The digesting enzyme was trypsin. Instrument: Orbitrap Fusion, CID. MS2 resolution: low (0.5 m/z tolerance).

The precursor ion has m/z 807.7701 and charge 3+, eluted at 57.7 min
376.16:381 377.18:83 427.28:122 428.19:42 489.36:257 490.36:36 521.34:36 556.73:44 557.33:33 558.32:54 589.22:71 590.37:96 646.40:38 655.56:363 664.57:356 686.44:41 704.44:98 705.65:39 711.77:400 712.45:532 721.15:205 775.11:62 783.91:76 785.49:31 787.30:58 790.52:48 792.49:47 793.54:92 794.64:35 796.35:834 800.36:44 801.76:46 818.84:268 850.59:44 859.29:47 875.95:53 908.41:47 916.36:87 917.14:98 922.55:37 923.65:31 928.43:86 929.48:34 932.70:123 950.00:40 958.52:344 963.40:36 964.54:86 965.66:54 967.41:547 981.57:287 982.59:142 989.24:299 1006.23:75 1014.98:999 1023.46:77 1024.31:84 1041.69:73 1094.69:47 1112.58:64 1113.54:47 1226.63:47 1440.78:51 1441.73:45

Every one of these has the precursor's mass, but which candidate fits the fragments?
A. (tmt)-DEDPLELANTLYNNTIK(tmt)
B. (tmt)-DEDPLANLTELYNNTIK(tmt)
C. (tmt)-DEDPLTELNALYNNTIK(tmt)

Chosen: A ((tmt)-DEDPLELANTLYNNTIK(tmt)). b and y ions that find a matching peak: 16 for A, 11 for B and 11 for C.

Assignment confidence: near certain, 99%
Peak labels:
376.16  y(1)
377.18  y(1)+i
489.36  y(2)
490.36  y(2)+i
556.73  b(8)^2
589.22  b(3)
590.37  y(3)
646.40  y(9)-18^2
655.56  y(9)^2
664.57  b(10)^2
704.44  y(4)
711.77  b(11)-18^2
721.15  b(11)^2
793.54  b(12)-18^2
850.59  b(13)-18^2
916.36  b(14)^2
917.14  y(14)^2
928.43  b(6)
929.48  b(6)+i
964.54  y(6)-17
965.66  y(6)-17+i
967.41  b(15)^2
981.57  y(6)
982.59  y(6)+i
1014.98  b(16)-18^2
1094.69  y(7)
1112.58  b(8)
1113.54  b(8)+i
1226.63  b(9)
1440.78  b(11)
1441.73  b(11)+i